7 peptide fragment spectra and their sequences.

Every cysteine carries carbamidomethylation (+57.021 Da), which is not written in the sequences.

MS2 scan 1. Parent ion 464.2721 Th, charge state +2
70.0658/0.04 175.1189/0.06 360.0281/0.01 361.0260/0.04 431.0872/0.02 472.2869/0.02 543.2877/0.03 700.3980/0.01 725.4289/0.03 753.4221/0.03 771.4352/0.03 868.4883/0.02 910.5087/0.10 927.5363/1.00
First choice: RAVESPLR (90%)
Ion assignments:
70.0658/0.04[imm(P)] 175.1189/0.06[y1] 360.0281/0.01[?] 361.0260/0.04[?] 431.0872/0.02[?] 472.2869/0.02[y4] 543.2877/0.03[b5] 700.3980/0.01[y6] 725.4289/0.03[a7] 753.4221/0.03[b7] 771.4352/0.03[y7] 868.4883/0.02[?] 910.5087/0.10[?] 927.5363/1.00[p]

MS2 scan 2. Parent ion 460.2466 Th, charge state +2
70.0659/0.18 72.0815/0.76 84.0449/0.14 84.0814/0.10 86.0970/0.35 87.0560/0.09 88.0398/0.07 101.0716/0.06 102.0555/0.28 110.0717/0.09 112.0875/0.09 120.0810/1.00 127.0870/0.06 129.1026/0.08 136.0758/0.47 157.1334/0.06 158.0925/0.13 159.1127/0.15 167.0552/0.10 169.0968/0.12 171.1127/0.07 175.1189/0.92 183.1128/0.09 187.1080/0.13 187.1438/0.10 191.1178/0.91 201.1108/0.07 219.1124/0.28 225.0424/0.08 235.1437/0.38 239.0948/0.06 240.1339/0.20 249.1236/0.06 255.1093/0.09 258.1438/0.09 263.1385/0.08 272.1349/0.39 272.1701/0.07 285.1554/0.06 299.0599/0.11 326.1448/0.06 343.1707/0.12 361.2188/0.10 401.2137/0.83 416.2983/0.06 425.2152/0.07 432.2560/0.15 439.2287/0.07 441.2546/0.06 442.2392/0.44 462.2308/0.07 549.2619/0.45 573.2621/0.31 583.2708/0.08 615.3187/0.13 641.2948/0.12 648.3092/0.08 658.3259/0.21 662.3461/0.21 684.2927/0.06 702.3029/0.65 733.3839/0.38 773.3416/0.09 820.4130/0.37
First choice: VSALSEASR (99%)
Ion assignments:
70.0659/0.18[?] 72.0815/0.76[imm(V)] 84.0449/0.14[imm(E-H2O)] 84.0814/0.10[?] 86.0970/0.35[imm(L/I)] 87.0560/0.09[?] 88.0398/0.07[?] 101.0716/0.06[?] 102.0555/0.28[imm(E)] 110.0717/0.09[?] 112.0875/0.09[imm(R-NH3)] 120.0810/1.00[?] 127.0870/0.06[?] 129.1026/0.08[?] 136.0758/0.47[?] 157.1334/0.06[?] 158.0925/0.13[y1-NH3] 159.1127/0.15[a2] 167.0552/0.10[?] 169.0968/0.12[b2-H2O] 171.1127/0.07[?] 175.1189/0.92[y1] 183.1128/0.09[?] 187.1080/0.13[b2] 187.1438/0.10[?] 191.1178/0.91[?] 201.1108/0.07[?] 219.1124/0.28[?] 225.0424/0.08[?] 235.1437/0.38[?] 239.0948/0.06[?] 240.1339/0.20[b3-H2O] 249.1236/0.06[?] 255.1093/0.09[?] 258.1438/0.09[b3] 263.1385/0.08[?] 272.1349/0.39[?] 272.1701/0.07[?] 285.1554/0.06[?] 299.0599/0.11[?] 326.1448/0.06[?] 343.1707/0.12[?] 361.2188/0.10[?] 401.2137/0.83[?] 416.2983/0.06[?] 425.2152/0.07[?] 432.2560/0.15[?] 439.2287/0.07[?] 441.2546/0.06[?] 442.2392/0.44[?] 462.2308/0.07[y4] 549.2619/0.45[y5] 573.2621/0.31[?] 583.2708/0.08[?] 615.3187/0.13[?] 641.2948/0.12[?] 648.3092/0.08[?] 658.3259/0.21[?] 662.3461/0.21[y6] 684.2927/0.06[?] 702.3029/0.65[?] 733.3839/0.38[y7] 773.3416/0.09[?] 820.4130/0.37[y8]

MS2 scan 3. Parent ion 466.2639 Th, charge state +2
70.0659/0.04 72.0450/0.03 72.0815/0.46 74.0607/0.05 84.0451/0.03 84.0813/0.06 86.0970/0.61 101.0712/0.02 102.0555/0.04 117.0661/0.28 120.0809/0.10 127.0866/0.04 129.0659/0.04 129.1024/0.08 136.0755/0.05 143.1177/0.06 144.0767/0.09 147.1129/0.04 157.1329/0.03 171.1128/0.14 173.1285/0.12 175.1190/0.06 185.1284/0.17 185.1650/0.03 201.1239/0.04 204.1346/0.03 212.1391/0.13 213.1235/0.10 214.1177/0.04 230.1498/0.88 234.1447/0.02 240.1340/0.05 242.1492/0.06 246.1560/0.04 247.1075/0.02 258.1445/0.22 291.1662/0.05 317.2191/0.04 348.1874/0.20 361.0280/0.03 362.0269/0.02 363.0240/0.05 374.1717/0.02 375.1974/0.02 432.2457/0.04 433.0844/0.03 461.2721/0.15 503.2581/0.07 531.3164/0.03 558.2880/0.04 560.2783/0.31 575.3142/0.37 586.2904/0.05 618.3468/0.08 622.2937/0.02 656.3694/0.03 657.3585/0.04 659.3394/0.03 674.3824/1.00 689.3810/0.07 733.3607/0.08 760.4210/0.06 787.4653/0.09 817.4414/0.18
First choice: SGLVEASLR (95%)
Ion assignments:
70.0659/0.04[?] 72.0450/0.03[?] 72.0815/0.46[imm(V)] 74.0607/0.05[?] 84.0451/0.03[imm(E-H2O)] 84.0813/0.06[?] 86.0970/0.61[imm(L/I)] 101.0712/0.02[?] 102.0555/0.04[imm(E)] 117.0661/0.28[a2] 120.0809/0.10[?] 127.0866/0.04[?] 129.0659/0.04[?] 129.1024/0.08[?] 136.0755/0.05[?] 143.1177/0.06[internal GL-CO] 144.0767/0.09[?] 147.1129/0.04[?] 157.1329/0.03[?] 171.1128/0.14[internal GL] 173.1285/0.12[internal SL-CO] 175.1190/0.06[y1] 185.1284/0.17[?] 185.1650/0.03[?] 201.1239/0.04[internal SL] 204.1346/0.03[?] 212.1391/0.13[?] 213.1235/0.10[?] 214.1177/0.04[?] 230.1498/0.88[a3] 234.1447/0.02[?] 240.1340/0.05[b3-H2O] 242.1492/0.06[?] 246.1560/0.04[?] 247.1075/0.02[?] 258.1445/0.22[b3] 291.1662/0.05[?] 317.2191/0.04[?] 348.1874/0.20[?] 361.0280/0.03[?] 362.0269/0.02[?] 363.0240/0.05[?] 374.1717/0.02[?] 375.1974/0.02[?] 432.2457/0.04[?] 433.0844/0.03[?] 461.2721/0.15[?] 503.2581/0.07[?] 531.3164/0.03[?] 558.2880/0.04[y5-NH3] 560.2783/0.31[?] 575.3142/0.37[y5] 586.2904/0.05[?] 618.3468/0.08[?] 622.2937/0.02[?] 656.3694/0.03[y6-H2O] 657.3585/0.04[y6-NH3] 659.3394/0.03[?] 674.3824/1.00[y6] 689.3810/0.07[?] 733.3607/0.08[?] 760.4210/0.06[?] 787.4653/0.09[y7] 817.4414/0.18[?]

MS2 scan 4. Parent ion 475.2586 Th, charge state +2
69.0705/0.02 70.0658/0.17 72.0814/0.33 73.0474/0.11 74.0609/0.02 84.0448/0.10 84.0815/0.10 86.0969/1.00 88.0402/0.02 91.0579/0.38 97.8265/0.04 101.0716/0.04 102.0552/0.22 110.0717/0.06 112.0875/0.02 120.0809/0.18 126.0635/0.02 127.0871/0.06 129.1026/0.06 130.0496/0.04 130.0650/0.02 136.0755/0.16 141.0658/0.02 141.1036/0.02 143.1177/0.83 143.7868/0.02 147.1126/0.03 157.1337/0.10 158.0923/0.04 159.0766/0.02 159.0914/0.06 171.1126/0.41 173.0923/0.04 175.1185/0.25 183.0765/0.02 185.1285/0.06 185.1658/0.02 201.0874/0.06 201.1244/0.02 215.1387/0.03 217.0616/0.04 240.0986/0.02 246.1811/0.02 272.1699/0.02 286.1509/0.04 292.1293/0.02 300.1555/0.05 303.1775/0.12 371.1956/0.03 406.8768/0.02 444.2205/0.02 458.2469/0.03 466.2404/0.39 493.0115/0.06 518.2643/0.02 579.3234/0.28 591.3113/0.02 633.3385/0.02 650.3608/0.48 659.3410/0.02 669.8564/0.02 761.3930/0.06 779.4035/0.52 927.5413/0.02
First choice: GLEALYQR (99%)
Ion assignments:
69.0705/0.02[?] 70.0658/0.17[?] 72.0814/0.33[?] 73.0474/0.11[?] 74.0609/0.02[?] 84.0448/0.10[imm(E-H2O)] 84.0815/0.10[?] 86.0969/1.00[imm(L/I)] 88.0402/0.02[?] 91.0579/0.38[?] 97.8265/0.04[?] 101.0716/0.04[imm(Q)] 102.0552/0.22[imm(E)] 110.0717/0.06[?] 112.0875/0.02[imm(R-NH3)] 120.0809/0.18[?] 126.0635/0.02[?] 127.0871/0.06[?] 129.1026/0.06[?] 130.0496/0.04[?] 130.0650/0.02[?] 136.0755/0.16[imm(Y)] 141.0658/0.02[?] 141.1036/0.02[?] 143.1177/0.83[a2] 143.7868/0.02[?] 147.1126/0.03[?] 157.1337/0.10[internal AL-CO] 158.0923/0.04[y1-NH3] 159.0766/0.02[?] 159.0914/0.06[?] 171.1126/0.41[b2] 173.0923/0.04[internal EA-CO] 175.1185/0.25[y1] 183.0765/0.02[internal EA-H2O] 185.1285/0.06[internal AL] 185.1658/0.02[?] 201.0874/0.06[internal EA] 201.1244/0.02[?] 215.1387/0.03[?] 217.0616/0.04[?] 240.0986/0.02[?] 246.1811/0.02[?] 272.1699/0.02[?] 286.1509/0.04[y2-NH3] 292.1293/0.02[internal YQ] 300.1555/0.05[b3] 303.1775/0.12[y2] 371.1956/0.03[b4] 406.8768/0.02[?] 444.2205/0.02[?] 458.2469/0.03[?] 466.2404/0.39[y3] 493.0115/0.06[?] 518.2643/0.02[?] 579.3234/0.28[y4] 591.3113/0.02[?] 633.3385/0.02[y5-NH3] 650.3608/0.48[y5] 659.3410/0.02[?] 669.8564/0.02[?] 761.3930/0.06[y6-H2O] 779.4035/0.52[y6] 927.5413/0.02[?]

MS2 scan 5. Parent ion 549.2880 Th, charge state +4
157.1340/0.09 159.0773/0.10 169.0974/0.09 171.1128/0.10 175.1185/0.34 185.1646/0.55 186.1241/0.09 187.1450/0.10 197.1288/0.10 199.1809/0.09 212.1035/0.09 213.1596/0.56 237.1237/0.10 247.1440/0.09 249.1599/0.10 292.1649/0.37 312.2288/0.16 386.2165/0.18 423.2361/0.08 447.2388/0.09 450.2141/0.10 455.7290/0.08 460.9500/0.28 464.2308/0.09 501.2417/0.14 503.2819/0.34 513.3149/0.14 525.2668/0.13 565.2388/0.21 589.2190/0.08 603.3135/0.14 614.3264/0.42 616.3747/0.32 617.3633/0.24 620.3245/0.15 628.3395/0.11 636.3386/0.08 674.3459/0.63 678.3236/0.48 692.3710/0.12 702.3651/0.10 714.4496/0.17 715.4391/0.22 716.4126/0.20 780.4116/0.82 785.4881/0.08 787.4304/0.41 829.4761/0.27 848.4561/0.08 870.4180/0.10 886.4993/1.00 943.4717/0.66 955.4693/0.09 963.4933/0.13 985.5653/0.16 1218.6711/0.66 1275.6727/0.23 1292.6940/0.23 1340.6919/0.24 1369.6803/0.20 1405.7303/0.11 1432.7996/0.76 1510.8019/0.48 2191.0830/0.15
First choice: ATIHPGKLDDINQILDQM(ox)R (90%)
Ion assignments:
157.1340/0.09[?] 159.0773/0.10[?] 169.0974/0.09[?] 171.1128/0.10[?] 175.1185/0.34[y1] 185.1646/0.55[?] 186.1241/0.09[?] 187.1450/0.10[?] 197.1288/0.10[?] 199.1809/0.09[?] 212.1035/0.09[?] 213.1596/0.56[?] 237.1237/0.10[?] 247.1440/0.09[?] 249.1599/0.10[?] 292.1649/0.37[?] 312.2288/0.16[?] 386.2165/0.18[y3-CH4SO] 423.2361/0.08[b4] 447.2388/0.09[?] 450.2141/0.10[y3] 455.7290/0.08[?] 460.9500/0.28[?] 464.2308/0.09[?] 501.2417/0.14[y4-CH4SO] 503.2819/0.34[?] 513.3149/0.14[?] 525.2668/0.13[?] 565.2388/0.21[y4] 589.2190/0.08[?] 603.3135/0.14[?] 614.3264/0.42[y5-CH4SO] 616.3747/0.32[?] 617.3633/0.24[?] 620.3245/0.15[?] 628.3395/0.11[?] 636.3386/0.08[?] 674.3459/0.63[?] 678.3236/0.48[y5] 692.3710/0.12[?] 702.3651/0.10[b13++] 714.4496/0.17[?] 715.4391/0.22[?] 716.4126/0.20[?] 780.4116/0.82[?] 785.4881/0.08[?] 787.4304/0.41[?] 829.4761/0.27[?] 848.4561/0.08[?] 870.4180/0.10[?] 886.4993/1.00[?] 943.4717/0.66[?] 955.4693/0.09[?] 963.4933/0.13[?] 985.5653/0.16[?] 1218.6711/0.66[?] 1275.6727/0.23[b12] 1292.6940/0.23[?] 1340.6919/0.24[?] 1369.6803/0.20[?] 1405.7303/0.11[?] 1432.7996/0.76[?] 1510.8019/0.48[?] 2191.0830/0.15[?]

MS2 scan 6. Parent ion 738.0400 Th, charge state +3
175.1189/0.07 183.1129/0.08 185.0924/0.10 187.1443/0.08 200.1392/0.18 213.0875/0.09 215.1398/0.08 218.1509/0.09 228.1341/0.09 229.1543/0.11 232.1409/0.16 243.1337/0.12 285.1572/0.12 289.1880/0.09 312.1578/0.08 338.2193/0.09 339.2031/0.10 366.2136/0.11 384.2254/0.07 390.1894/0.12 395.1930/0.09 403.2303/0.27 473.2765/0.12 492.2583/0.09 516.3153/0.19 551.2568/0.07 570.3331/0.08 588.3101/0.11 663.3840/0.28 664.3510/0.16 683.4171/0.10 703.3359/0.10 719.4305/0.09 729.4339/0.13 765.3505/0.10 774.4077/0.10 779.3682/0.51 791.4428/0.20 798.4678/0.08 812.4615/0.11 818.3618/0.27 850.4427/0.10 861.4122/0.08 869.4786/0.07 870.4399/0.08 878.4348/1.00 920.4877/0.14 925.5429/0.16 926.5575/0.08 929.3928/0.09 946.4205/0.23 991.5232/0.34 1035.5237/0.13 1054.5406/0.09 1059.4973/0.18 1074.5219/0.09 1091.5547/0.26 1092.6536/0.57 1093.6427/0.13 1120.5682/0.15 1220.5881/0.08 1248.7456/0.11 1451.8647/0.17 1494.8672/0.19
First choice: TPENSVELLAVLQDDAVADGR (90%)
Ion assignments:
175.1189/0.07[y1] 183.1129/0.08[?] 185.0924/0.10[?] 187.1443/0.08[?] 200.1392/0.18[?] 213.0875/0.09[?] 215.1398/0.08[?] 218.1509/0.09[?] 228.1341/0.09[?] 229.1543/0.11[?] 232.1409/0.16[y2] 243.1337/0.12[?] 285.1572/0.12[?] 289.1880/0.09[?] 312.1578/0.08[?] 338.2193/0.09[?] 339.2031/0.10[?] 366.2136/0.11[?] 384.2254/0.07[?] 390.1894/0.12[?] 395.1930/0.09[?] 403.2303/0.27[?] 473.2765/0.12[?] 492.2583/0.09[?] 516.3153/0.19[?] 551.2568/0.07[?] 570.3331/0.08[?] 588.3101/0.11[y6] 663.3840/0.28[?] 664.3510/0.16[?] 683.4171/0.10[?] 703.3359/0.10[y7] 719.4305/0.09[?] 729.4339/0.13[?] 765.3505/0.10[?] 774.4077/0.10[?] 779.3682/0.51[?] 791.4428/0.20[?] 798.4678/0.08[?] 812.4615/0.11[?] 818.3618/0.27[y8] 850.4427/0.10[?] 861.4122/0.08[?] 869.4786/0.07[?] 870.4399/0.08[?] 878.4348/1.00[?] 920.4877/0.14[?] 925.5429/0.16[?] 926.5575/0.08[?] 929.3928/0.09[y9-NH3] 946.4205/0.23[y9] 991.5232/0.34[?] 1035.5237/0.13[?] 1054.5406/0.09[b10] 1059.4973/0.18[y10] 1074.5219/0.09[?] 1091.5547/0.26[?] 1092.6536/0.57[?] 1093.6427/0.13[?] 1120.5682/0.15[?] 1220.5881/0.08[?] 1248.7456/0.11[?] 1451.8647/0.17[?] 1494.8672/0.19[?]
Likely interfering peptide: LGEHNIDVLEGNEQFINAAK, 3+, precursor 737.71. Ions: y2 218.1509, y3 289.1880, y4 403.2303, y5 516.3153, b5 551.2568, y6 663.3840, b7 779.3682, y7 791.4428, b8 878.4348, y8 920.4877, b9 991.5232, b10 1120.5682, y11 1220.5881

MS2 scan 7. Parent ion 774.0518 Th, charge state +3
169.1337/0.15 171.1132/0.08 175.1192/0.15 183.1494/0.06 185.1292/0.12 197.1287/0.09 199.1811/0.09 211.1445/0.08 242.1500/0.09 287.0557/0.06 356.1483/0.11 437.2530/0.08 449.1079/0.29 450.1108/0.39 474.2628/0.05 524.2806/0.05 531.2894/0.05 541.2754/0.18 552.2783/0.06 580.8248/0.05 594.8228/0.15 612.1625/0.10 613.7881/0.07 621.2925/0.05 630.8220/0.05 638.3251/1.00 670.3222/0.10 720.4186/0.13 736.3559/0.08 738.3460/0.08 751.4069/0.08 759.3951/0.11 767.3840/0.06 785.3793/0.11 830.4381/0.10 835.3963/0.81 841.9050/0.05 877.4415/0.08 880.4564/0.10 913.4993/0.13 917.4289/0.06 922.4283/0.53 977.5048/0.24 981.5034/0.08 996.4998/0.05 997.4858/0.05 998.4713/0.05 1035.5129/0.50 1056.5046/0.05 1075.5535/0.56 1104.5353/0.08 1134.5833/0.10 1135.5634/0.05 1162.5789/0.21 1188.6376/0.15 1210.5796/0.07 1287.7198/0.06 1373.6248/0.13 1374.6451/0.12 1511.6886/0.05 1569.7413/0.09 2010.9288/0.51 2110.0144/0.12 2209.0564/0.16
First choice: IPVCGIVAHYNDTELPPGPDR (99%)
Ion assignments:
169.1337/0.15[?] 171.1132/0.08[?] 175.1192/0.15[y1] 183.1494/0.06[a2] 185.1292/0.12[?] 197.1287/0.09[?] 199.1811/0.09[?] 211.1445/0.08[b2] 242.1500/0.09[?] 287.0557/0.06[?] 356.1483/0.11[?] 437.2530/0.08[?] 449.1079/0.29[?] 450.1108/0.39[?] 474.2628/0.05[b9++] 524.2806/0.05[?] 531.2894/0.05[?] 541.2754/0.18[y5] 552.2783/0.06[?] 580.8248/0.05[?] 594.8228/0.15[?] 612.1625/0.10[?] 613.7881/0.07[?] 621.2925/0.05[y6-NH3] 630.8220/0.05[?] 638.3251/1.00[y6] 670.3222/0.10[b12++] 720.4186/0.13[?] 736.3559/0.08[y20+++] 738.3460/0.08[?] 751.4069/0.08[y7] 759.3951/0.11[?] 767.3840/0.06[?] 785.3793/0.11[b14++] 830.4381/0.10[?] 835.3963/0.81[?] 841.9050/0.05[b15++] 877.4415/0.08[?] 880.4564/0.10[y8] 913.4993/0.13[?] 917.4289/0.06[y17-NH3++] 922.4283/0.53[?] 977.5048/0.24[?] 981.5034/0.08[y9] 996.4998/0.05[?] 997.4858/0.05[?] 998.4713/0.05[?] 1035.5129/0.50[?] 1056.5046/0.05[?] 1075.5535/0.56[?] 1104.5353/0.08[?] 1134.5833/0.10[?] 1135.5634/0.05[?] 1162.5789/0.21[?] 1188.6376/0.15[?] 1210.5796/0.07[y11] 1287.7198/0.06[?] 1373.6248/0.13[y12] 1374.6451/0.12[?] 1511.6886/0.05[?] 1569.7413/0.09[b14] 2010.9288/0.51[y18] 2110.0144/0.12[y19] 2209.0564/0.16[?]

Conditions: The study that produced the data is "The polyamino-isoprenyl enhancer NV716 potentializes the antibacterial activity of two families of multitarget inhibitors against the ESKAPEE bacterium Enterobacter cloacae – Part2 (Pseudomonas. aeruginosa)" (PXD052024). Organism: Pseudomonas aeruginosa BWHPSA046. Proteolytic enzyme: trypsin. The data come from Q Exactive Plus. The peak lists were processed by MaxQuant, which moves fragments of known charge to their 1+ m/z.